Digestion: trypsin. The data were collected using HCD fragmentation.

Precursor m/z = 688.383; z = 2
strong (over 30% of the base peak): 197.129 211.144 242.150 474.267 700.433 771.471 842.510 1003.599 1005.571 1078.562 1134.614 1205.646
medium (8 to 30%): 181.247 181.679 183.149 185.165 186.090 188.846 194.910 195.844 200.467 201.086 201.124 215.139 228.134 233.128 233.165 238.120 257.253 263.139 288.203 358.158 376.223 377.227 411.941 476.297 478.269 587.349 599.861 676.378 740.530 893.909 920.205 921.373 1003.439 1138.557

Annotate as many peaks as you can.
242.150 [b3] | 288.203 [y2] | 474.267 [y4] | 587.349 [y5] | 700.433 [y6] | 771.471 [y7] | 842.510 [y8] | 1005.571 [y9] | 1134.614 [y10] | 1205.646 [y11]

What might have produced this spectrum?
VAAEYAALLGELR (99%)

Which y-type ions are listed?
y2, y4, y5, y6, y7, y8, y9, y10 and y11.